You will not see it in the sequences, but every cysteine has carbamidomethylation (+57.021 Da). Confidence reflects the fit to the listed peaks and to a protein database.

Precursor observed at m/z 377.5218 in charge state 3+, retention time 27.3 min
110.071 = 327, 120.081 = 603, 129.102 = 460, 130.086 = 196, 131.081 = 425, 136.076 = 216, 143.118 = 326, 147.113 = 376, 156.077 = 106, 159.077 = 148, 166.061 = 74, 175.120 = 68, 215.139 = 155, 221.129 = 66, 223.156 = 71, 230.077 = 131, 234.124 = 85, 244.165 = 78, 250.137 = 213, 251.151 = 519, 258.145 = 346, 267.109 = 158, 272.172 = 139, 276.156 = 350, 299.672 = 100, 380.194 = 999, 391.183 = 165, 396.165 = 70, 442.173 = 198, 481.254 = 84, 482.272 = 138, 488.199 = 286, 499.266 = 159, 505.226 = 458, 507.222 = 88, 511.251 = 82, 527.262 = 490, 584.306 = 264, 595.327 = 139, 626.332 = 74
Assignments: {"147.113": "y1 +K", "276.156": "y2 +E", "391.183": "y3 +D", "505.226": "y4 +N", "251.151": "b2 +LH", "380.194": "b3 +E", "527.262": "b4 +F", "626.332": "b5 +V", "129.102": "y1-18", "130.086": "y1-17", "258.145": "y2-18", "488.199": "y4-17", "223.156": "a2", "499.266": "a4", "230.077": "int(ND)", "267.109": "int(HE)", "110.071": "immonium H", "120.081": "immonium F"}
Putative peptide: LHEFVNDEK, 99%
Molecular formula: C50H75N13O17; Precursor error: +2.8 ppm; Matched intensity: 65%; Protein: Sucrase-isomaltase, intestinal (si, A0AC58HWA7); Measured neutral mass: 1129.544 Da; Peptide ends: one end was not made by the enzyme; Residues whose order the peaks leave open: L1-H2

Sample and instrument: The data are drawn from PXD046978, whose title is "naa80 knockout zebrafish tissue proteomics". Sample species: Danio rerio. Tissue lysis in NP-40 buffer, reduction/alkylation, protein aggregation capture on magnetic beads, trypsin/LysC digestion, C18 desalting; nanoLC 50 cm C18, 195 min gradient, Orbitrap Exploris 480 DDA Top15 HCD. Sample conditions: material: gut; genotype: wild type. Digest: trypsin. Acquisition details: instrument Orbitrap Exploris 480, fragmentation HCD.